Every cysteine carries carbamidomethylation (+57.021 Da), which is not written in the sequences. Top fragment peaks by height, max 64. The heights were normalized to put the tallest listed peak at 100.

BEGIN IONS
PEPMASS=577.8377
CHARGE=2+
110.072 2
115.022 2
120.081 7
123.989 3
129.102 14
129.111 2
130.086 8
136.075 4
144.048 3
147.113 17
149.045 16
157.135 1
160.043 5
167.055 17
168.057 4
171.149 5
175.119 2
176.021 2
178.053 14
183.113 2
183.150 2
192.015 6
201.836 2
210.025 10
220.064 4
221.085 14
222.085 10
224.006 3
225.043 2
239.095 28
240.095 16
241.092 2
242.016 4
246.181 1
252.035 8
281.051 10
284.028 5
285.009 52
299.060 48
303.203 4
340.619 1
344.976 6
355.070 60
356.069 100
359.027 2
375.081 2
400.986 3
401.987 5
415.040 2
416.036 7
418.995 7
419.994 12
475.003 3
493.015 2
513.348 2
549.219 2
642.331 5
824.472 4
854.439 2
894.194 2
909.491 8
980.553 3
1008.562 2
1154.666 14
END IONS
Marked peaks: 129.10 y1-H2O+, 130.09 y1-NH3+, 147.11 y1+, 246.18 y2+, 303.20 y3+, 642.33 b5+, 909.49 b8+, 1008.56 b9+, 1154.67 precursor+
Proposed peptide: IREGWPIGVK
Match probability: 90%
Runners-up: nothing close
Modifications: none
Chemical formula: C54H87N15O13
Calculated mass: 1153.6608 Da
Error: +0.1 ppm
Bonds covered: 4 of 9
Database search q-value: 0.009
Measured neutral mass: 1153.661 Da
Stretches of unproven order: I1-W5, P6-I7

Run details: Digest: trypsin. The experiment used Orbitrap Fusion as its mass spectrometer. Processing: isotope clusters collapsed and converted to charge 1; other peaks left as measured.